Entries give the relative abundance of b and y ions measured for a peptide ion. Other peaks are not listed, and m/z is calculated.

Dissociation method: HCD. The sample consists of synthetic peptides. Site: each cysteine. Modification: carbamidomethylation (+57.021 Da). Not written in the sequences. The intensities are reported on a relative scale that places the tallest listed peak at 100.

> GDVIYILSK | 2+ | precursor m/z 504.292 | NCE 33
147.113	10	y(1)
173.056	12	b(2)
234.145	34	y(2)
272.124	44	b(3)
347.229	42	y(3)
385.208	4	b(4)
460.313	20	y(4)
548.271	2	b(5)
623.376	100	y(5)
736.460	72	y(6)
835.529	11	y(7)
950.556	2	y(8)

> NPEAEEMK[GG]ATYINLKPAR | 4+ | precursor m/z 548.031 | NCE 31
175.119	4	y(1)
212.103	6	b(2)
341.146	5	b(3)
343.209	31	y(3)
349.719	5	y(6)^2
359.213	1	y(9)^3
406.261	10	y(7)^2
412.183	3	b(4)
463.605	11	y(11)^3
471.304	14	y(4)
487.793	23	y(8)^2
507.285	11	y(12)^3
538.317	52	y(9)^2
541.225	5	b(5)
573.835	100	y(10)^2
584.388	7	y(5)
593.314	2	y(14)^3
616.993	4	y(15)^3
648.656	1	b(16)^3
670.268	10	b(6)
692.358	8	y(17)^3
694.904	15	y(11)^2
698.431	18	y(6)
760.424	5	y(12)^2
801.308	4	b(7)
811.515	9	y(7)
824.946	3	y(13)^2
974.578	3	y(8)
1146.663	2	y(10)

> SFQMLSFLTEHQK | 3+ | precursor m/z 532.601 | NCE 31
147.113	49	y(1)
235.108	67	b(2)
363.166	15	b(3)
412.230	38	y(3)
451.740	12	y(7)^2
495.256	16	y(8)^2
541.273	16	y(4)
551.798	15	y(9)^2
617.318	14	y(10)^2
642.321	100	y(5)
681.348	17	y(11)^2
902.473	37	y(7)
989.505	89	y(8)
1102.589	26	y(9)

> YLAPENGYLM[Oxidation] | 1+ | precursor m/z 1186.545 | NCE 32
166.053	48	y(1)
277.155	45	b(2)
279.137	88	y(2)
348.192	17	b(3)
442.201	13	y(3)
499.222	10	y(4)
574.287	5	b(5)
613.265	19	y(5)
688.330	2	b(6)
742.308	3	y(6)
745.352	17	b(7)
839.360	100	y(7)
908.415	7	b(8)
910.398	20	y(8)
1021.499	3	b(9)

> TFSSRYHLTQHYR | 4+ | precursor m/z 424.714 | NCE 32
175.119	46	y(1)
238.124	12	y(3)^2
249.123	17	b(2)
302.154	58	y(4)^2
338.182	36	y(2)
352.677	18	y(5)^2
409.219	22	y(6)^2
475.241	63	y(3)
483.244	84	y(11)^3
496.751	6	b(8)^2
532.267	24	y(12)^3
603.300	72	y(4)
680.847	13	y(10)^2
704.347	100	y(5)
724.363	31	y(11)^2
817.432	22	y(6)